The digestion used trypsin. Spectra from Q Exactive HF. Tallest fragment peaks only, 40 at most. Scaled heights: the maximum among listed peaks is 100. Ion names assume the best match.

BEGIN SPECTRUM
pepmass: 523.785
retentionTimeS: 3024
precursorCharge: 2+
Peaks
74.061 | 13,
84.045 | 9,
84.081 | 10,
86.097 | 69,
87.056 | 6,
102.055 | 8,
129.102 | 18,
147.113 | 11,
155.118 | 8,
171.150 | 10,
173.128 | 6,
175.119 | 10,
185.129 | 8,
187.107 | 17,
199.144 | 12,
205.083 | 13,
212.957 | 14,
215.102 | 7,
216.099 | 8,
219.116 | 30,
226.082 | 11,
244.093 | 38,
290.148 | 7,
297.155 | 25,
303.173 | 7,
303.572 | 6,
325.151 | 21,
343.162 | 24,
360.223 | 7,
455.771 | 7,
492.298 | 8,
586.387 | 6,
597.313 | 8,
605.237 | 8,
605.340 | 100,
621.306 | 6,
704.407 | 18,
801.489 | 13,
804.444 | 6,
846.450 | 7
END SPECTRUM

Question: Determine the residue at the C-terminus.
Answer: Arginine (R)

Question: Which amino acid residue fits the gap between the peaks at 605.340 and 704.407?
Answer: The distance between the peaks is 99.067, which fits the residue mass of valine (V), 99.068.

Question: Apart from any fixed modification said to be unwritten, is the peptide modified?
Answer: None.

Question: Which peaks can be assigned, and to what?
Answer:
y1 +R: 175.12
y5: 605.34
y5²⁺: 303.17
y6 +V: 704.41
b2 +EN: 244.09
b3 +V: 343.16
b2-H2O: 226.08
b3-H2O: 325.15
a1: 102.06
a2: 216.10
int VV-CO: 171.15
int VV: 199.14
imm(E-H2O): 84.05
imm(L/I): 86.10
imm(N): 87.06

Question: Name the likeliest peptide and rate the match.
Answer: ENVVPLYGR - very likely

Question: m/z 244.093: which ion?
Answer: That peak, m/z 244.093, is b2: the first 2 residues (EN), charge 1+.

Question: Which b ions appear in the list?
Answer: b2 and b3.